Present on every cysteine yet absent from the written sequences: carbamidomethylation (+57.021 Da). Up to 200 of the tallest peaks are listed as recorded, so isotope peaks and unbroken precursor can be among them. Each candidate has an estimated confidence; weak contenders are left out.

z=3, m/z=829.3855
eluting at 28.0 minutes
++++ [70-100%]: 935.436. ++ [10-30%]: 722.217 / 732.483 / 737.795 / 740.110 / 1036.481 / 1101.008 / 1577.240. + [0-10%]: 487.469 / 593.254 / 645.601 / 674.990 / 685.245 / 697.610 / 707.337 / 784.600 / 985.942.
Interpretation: SPTETTPGVGSAVEDRPPDSSEDR
Conf.: 60%
Fragment ions: 593.254 y(5); 935.436 y(18) 2+; 1036.481 y(20) 2+; 1101.008 y(21) 2+

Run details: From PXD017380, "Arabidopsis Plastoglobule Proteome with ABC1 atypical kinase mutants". Species sampled: Arabidopsis thaliana. Protein digestion was performed with trypsin. Data acquired on Q Exactive.